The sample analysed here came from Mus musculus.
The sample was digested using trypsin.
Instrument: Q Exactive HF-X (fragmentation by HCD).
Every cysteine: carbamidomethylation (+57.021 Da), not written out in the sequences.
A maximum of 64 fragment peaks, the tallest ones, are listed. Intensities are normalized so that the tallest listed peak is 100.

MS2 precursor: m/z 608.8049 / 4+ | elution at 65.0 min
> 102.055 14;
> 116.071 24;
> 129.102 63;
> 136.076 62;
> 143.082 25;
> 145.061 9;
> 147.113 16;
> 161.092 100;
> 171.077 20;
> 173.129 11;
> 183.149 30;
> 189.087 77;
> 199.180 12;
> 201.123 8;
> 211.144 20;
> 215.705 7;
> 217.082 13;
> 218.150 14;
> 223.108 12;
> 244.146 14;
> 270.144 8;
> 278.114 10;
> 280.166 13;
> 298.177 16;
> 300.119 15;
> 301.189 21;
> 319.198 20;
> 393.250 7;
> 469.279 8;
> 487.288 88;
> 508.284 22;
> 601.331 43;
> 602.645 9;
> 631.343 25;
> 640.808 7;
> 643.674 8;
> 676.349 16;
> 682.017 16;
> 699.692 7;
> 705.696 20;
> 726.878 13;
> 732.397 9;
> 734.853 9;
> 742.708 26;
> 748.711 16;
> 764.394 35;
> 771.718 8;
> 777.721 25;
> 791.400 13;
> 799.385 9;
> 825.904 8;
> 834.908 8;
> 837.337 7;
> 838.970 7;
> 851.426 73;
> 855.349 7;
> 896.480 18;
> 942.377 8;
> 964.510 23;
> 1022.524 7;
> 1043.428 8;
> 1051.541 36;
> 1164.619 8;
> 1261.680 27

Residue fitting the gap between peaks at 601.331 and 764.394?
The residue matching the gap of 163.063 is tyrosine (Y), residue mass 163.063.

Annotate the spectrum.
m/z 147.113: y1
m/z 218.150: y2
m/z 319.198: y3
m/z 487.288: y5
m/z 244.146: y5++
m/z 601.331: y6
m/z 764.394: y7
m/z 851.426: y8
m/z 964.510: y9
m/z 1051.541: y10
m/z 1164.619: y11
m/z 1261.680: y12
m/z 631.343: y12++
m/z 838.970: y16++
m/z 896.480: y17++
m/z 643.674: y18+++
m/z 1022.524: y19++
m/z 682.017: y19+++
m/z 705.696: y20+++
m/z 748.711: y21+++
m/z 777.721: y22+++
m/z 189.087: b2
m/z 1043.428: b10
m/z 734.853: b14++
m/z 791.400: b15++
m/z 834.908: b16++
m/z 129.102: y1-H2O
m/z 201.123: y2-NH3
m/z 301.189: y3-H2O
m/z 469.279: y5-H2O
m/z 171.077: b2-H2O
m/z 300.119: b3-H2O
m/z 825.904: b16-H2O++
m/z 161.092: a2
m/z 183.149: PL-CO internal
m/z 211.144: PL internal
m/z 217.082: SE internal
m/z 270.144: PAT internal
m/z 278.114: YN internal
m/z 280.166: PLS-H2O internal
m/z 298.177: PLS internal
m/z 102.055: E immonium
m/z 136.076: Y immonium

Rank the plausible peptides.
- TSEAN(+0.98)HDSSLKPLSISYNPATAK: 95%

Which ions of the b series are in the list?
b2, b10, b14, b15 and b16.

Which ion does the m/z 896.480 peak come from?
m/z 896.480 = y17++; the last 17 residues (DSSLKPLSISYNPATAK), charge 2+.

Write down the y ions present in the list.
y1, y2, y3, y5, y6, y7, y8, y9, y10, y11, y12, y16, y17, y18, y19, y20, y21 and y22.

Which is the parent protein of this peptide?
Carbonic anhydrase 1 (Ca1, P13634), residues 36 to 58.